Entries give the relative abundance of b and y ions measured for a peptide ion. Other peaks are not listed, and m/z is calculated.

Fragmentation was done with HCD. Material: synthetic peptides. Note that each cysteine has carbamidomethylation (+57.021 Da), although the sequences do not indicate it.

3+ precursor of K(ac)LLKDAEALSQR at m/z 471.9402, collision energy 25
175.119(4.0) y1
195.608(2.0) y3++
252.150(15.0) y4++
284.197(11.0) b2
287.669(8.0) y5++
303.178(9.0) y2
320.705(3.0) b5++
356.224(14.0) b6++
390.210(100.0) y3
397.281(7.0) b3
420.745(31.0) b7++
456.263(35.0) b8++
503.294(60.0) y4
509.270(7.0) y9++
512.805(2.0) b9++
556.322(2.0) b10++
565.812(35.0) y10++
574.331(54.0) y5
622.354(10.0) y11++
640.403(5.0) b5
703.373(11.0) y6
711.440(17.0) b6
840.483(31.0) b7
889.437(7.0) y8
911.520(45.0) b8

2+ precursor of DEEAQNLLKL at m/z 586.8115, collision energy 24
132.102(22.0) y1
245.077(98.0) b2
260.197(100.0) y2
373.281(25.0) y3
374.119(46.0) b3
400.255(3.0) y7++
445.157(20.0) b4
464.777(7.0) y8++
486.365(10.0) y4
521.264(17.0) b9++
573.215(11.0) b5
600.408(22.0) y5
687.258(9.0) b6
728.466(36.0) y6
799.504(78.0) y7
800.342(48.0) b7
913.426(74.0) b8
928.546(97.0) y8
1041.521(12.0) b9

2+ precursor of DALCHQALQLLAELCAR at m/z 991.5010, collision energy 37
175.119(22.0) y1
187.071(15.0) b2
246.156(9.0) y2
300.155(20.0) b3
406.187(13.0) y3
460.186(4.0) b4
519.271(29.0) y4
537.292(3.0) y9++
597.245(25.0) b5
648.313(14.0) y5
719.350(31.0) y6
725.304(33.0) b6
761.912(8.0) y13++
796.341(25.0) b7
832.435(35.0) y7
841.927(4.0) y14++
909.425(12.0) b8
945.519(36.0) y8
1037.483(11.0) b9
1073.577(47.0) y9
1186.661(58.0) y10
1257.698(100.0) y11
1385.757(63.0) y12
1522.816(17.0) y13
1682.847(4.0) y14

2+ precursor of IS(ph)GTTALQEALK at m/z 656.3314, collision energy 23
147.113(41.0) y1
260.197(16.0) y2
281.090(51.0) b2
331.234(25.0) y3
439.159(21.0) b4
460.277(42.0) y4
540.207(10.0) b5
588.335(71.0) y5
599.789(12.0) y11++
701.419(100.0) y6
772.456(74.0) y7
873.504(88.0) y8
974.552(19.0) y9
1031.573(64.0) y10
1198.572(41.0) y11

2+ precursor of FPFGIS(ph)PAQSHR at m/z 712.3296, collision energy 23
175.119(23.0) y1
245.128(22.0) b2
312.178(6.0) y2
392.197(13.0) b3
399.210(24.0) y3
449.218(8.0) b4
516.735(8.0) y9++
562.302(29.0) b5
590.269(90.0) y10++
638.795(71.0) y11++
695.358(100.0) y6
729.301(27.0) b6
862.357(44.0) y7
897.391(8.0) b8
1025.449(12.0) b9
1032.462(34.0) y9
1179.531(27.0) y10

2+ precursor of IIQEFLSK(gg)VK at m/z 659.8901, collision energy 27
147.113(13.0) y1
227.175(38.0) b2
246.181(11.0) y2
355.234(28.0) b3
418.255(2.0) y6++
484.277(18.0) b4
488.319(14.0) y3
546.806(47.0) y8++
575.351(55.0) y4
603.348(28.0) y9++
631.345(17.0) b5
688.435(46.0) y5
744.429(9.0) b6
831.461(3.0) b7
835.504(61.0) y6
964.546(80.0) y7
1073.599(2.0) b8
1092.605(100.0) y8
1172.667(6.0) b9
1205.689(7.0) y9

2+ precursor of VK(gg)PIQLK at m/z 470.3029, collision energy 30
147.113(8.0) y1
260.197(5.0) y2
342.214(12.0) b2
388.255(6.0) y3
420.769(13.0) y6++
501.340(3.0) y4
552.350(2.0) b4
598.392(100.0) y5
680.409(3.0) b5
793.493(1.0) b6
840.530(4.0) y6

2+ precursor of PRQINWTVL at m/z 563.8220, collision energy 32
132.102(23.7) y1
231.170(51.3) y2
254.161(11.8) b2
305.177(19.7) b5++
332.218(2.6) y3
382.220(9.2) b3
398.217(35.5) b6++
448.741(25.0) b7++
495.304(25.0) b4
609.347(93.4) b5
795.426(56.6) b6
896.474(100.0) b7
995.542(25.0) b8

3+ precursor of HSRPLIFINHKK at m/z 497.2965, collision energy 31
147.113(100.0) y1
225.098(9.1) b2
275.208(63.6) y2
296.172(36.4) b5++
352.714(72.7) b6++
381.199(18.2) b3
393.735(18.2) y6++
412.267(27.3) y3
426.248(72.7) b7++
482.790(36.4) b8++
526.310(27.3) y4
539.811(63.6) b9++
591.336(36.4) b5
608.341(45.4) b10++
639.394(27.3) y5
672.388(72.7) b11++
676.912(90.9) y11++
704.420(36.4) b6
786.462(45.4) y6
851.489(27.3) b7
964.573(18.2) b8
1078.616(72.7) b9

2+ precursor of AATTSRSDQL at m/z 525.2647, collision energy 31
132.102(26.0) y1
143.081(61.0) b2
244.129(23.0) b3
260.160(8.0) y2
403.704(7.0) y7++
454.228(17.0) y8++
459.717(10.0) b9++
489.746(4.0) y9++
588.310(8.0) b6
618.321(13.0) y5
705.353(65.0) y6
790.369(28.0) b8
806.400(89.0) y7
907.448(100.0) y8
918.428(32.0) b9
978.485(9.0) y9